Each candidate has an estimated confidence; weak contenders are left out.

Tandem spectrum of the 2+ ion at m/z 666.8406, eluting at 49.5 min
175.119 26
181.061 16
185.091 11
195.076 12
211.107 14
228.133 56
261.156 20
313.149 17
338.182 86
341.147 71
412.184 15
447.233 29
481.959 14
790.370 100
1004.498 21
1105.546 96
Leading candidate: VQTTLSAEEQAR, probability 90%
Mods: none
Molecular formula: C54H93N17O22
Monoisotopic mass: 1331.6681 Da
Protein's organism: Pseudomonas aeruginosa
Fragment annotation: 790.370 = y7, 1105.546 = y10, 228.133 = b2, 175.119 = y1, 1004.498 = y9, 211.107 = b2-NH3

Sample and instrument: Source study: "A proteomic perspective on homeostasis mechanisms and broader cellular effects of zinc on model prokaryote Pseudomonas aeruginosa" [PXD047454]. Source organism: Pseudomonas aeruginosa PAO1. Experimental condition: material: cells; medium: M9 minimal medium; time: 16 h (mid-log phase). Enzyme used for proteolysis: trypsin. The measurements were made on Q Exactive.